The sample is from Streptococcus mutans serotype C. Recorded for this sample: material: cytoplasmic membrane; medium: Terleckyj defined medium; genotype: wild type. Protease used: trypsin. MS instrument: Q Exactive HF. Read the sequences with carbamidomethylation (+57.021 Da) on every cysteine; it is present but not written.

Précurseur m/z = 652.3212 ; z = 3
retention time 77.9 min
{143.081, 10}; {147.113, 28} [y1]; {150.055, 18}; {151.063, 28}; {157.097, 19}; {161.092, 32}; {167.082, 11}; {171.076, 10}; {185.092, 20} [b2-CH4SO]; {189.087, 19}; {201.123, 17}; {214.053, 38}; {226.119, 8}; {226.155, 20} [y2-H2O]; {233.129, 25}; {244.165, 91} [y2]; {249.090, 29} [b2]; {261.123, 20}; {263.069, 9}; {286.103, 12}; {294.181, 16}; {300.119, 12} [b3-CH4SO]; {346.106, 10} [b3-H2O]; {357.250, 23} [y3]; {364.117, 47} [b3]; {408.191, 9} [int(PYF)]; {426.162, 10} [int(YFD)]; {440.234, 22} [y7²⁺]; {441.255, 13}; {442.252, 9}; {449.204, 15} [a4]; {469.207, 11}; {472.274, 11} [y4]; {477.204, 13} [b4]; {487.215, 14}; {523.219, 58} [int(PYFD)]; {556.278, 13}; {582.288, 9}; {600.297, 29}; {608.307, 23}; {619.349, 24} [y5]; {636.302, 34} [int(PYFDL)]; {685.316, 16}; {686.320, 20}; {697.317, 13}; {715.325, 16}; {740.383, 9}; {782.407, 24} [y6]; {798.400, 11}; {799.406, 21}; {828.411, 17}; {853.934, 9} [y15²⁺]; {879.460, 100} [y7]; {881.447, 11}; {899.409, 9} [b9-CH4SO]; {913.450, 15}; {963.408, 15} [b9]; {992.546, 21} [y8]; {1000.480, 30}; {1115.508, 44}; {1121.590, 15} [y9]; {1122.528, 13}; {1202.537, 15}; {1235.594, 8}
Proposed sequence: TM(+15.99)DIGGDKELPYFDLPK
Confidence: 99%
Other candidates: nothing close
PTMs: oxidation on M2 | Elemental formula: C88H135N19O29S | Intensity explained: 50% | Bonds covered: 12 of 16 | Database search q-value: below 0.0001 | Species: Streptococcus mutans | Residues whose order the peaks leave open: T1-M2, G5-K8